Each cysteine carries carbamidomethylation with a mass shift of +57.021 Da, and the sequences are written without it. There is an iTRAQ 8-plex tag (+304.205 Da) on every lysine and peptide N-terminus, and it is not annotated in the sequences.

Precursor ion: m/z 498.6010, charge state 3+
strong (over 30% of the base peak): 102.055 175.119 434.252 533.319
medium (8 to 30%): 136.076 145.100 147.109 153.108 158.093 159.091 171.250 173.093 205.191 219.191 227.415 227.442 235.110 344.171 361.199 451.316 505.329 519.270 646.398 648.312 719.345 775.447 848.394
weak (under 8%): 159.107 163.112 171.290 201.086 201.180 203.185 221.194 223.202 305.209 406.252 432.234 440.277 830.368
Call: EVLEAESAWR
ID confidence: high, 99%
Modified residues: only the fixed ones
Formula: C59[13C]7H104N17[15N]O21
Error: -1.1 ppm
Matched intensity: 70%
Backbone bonds with an ion: 9 of 9
Precursor neutral mass: 1492.781 Da
Order not shown by the fragments: none
Peaks accounted for:
* 102.055 = imm E
* 158.093 = y1-NH3
* 159.091 = imm W
* 173.093 = internal EA-CO
* 175.119 = y1
* 201.086 = internal EA
* 344.171 = y2-NH3
* 361.199 = y2
* 432.234 = y3
* 434.252 = b1
* 505.329 = a2
* 519.270 = y4
* 533.319 = b2
* 646.398 = b3
* 648.312 = y5
* 719.345 = y6
* 775.447 = b4
* 830.368 = y7-H2O
* 848.394 = y7

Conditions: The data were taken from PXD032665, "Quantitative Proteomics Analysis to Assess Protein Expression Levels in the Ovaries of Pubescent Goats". The sample analysed here came from Capra hircus. The sample was digested using trypsin. The instrument was Q Exactive HF.